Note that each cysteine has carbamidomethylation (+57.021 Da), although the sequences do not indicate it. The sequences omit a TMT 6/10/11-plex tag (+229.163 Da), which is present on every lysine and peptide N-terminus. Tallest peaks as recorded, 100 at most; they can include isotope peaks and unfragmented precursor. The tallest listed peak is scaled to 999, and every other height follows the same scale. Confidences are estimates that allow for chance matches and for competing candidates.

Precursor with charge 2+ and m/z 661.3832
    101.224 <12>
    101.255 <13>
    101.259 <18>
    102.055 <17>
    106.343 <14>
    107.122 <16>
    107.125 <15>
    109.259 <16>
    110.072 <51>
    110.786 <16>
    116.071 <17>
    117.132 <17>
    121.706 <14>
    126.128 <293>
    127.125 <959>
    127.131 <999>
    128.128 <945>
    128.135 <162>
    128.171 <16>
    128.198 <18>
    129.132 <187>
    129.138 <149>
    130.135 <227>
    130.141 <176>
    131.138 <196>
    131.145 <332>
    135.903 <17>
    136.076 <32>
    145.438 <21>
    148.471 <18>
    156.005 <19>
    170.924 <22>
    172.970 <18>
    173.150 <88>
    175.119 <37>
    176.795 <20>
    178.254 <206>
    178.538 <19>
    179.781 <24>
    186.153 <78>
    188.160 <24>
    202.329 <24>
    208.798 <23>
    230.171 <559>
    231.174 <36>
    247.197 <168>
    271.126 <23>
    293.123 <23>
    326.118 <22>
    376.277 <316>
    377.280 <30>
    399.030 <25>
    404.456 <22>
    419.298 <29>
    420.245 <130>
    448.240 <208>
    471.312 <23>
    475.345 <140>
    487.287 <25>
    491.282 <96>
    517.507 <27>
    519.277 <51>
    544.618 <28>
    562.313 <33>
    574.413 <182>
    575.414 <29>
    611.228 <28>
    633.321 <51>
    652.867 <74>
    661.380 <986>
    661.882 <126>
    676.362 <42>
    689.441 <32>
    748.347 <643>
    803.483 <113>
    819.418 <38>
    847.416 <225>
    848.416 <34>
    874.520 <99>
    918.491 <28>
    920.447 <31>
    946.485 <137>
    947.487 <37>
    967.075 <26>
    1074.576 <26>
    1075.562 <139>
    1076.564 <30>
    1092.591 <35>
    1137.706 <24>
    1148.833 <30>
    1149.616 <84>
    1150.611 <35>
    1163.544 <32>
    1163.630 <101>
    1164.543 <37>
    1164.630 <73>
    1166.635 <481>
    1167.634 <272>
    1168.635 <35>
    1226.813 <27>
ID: W(diox)ANDVVK (90%)
Modifications: dioxidation on W1
Elemental formula: C54[13C]8H98N12[15N]2O17
Monoisotopic mass: 1320.7443 Da
Precursor mass error: +5.7 ppm
Residues the ladder does not order: none
Fragment ions: reporter = 126.13, reporter = 127.13, reporter = 127.13, reporter = 128.13, reporter = 128.14, reporter = 129.13, reporter = 129.14, reporter = 130.14, reporter = 130.14, reporter = 131.14, reporter = 131.15, tag ion = 230.17, tag ion 13C = 231.17, y_1 = 376.28, y_1 13C = 377.28, a_1 = 420.25, b_1 = 448.24, y_2 = 475.35, a_2 = 491.28, b_2 = 519.28, y_3 = 574.41, y_3 13C = 575.41, b_3 = 633.32, precursor-NH3(2+) = 652.87, precursor(2+) = 661.38, precursor(2+) 13C = 661.88, y_4 = 689.44, b_4 = 748.35, y_5 = 803.48, a_5 = 819.42, b_5 = 847.42, b_5 13C = 848.42, y_6 = 874.52, a_6 = 918.49, b_6 = 946.49, b_6 13C = 947.49

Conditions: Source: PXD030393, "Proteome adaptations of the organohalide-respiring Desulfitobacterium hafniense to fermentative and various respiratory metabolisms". Material from Desulfitobacterium hafniense DCB-2 was analysed. Recorded for this sample: strain: DCB-2; material: cells; extract: OFF-Gel peptide fraction; fraction: 03. Protein cleavage by trypsin. Instrument: Orbitrap Fusion Lumos (fragmentation by HCD).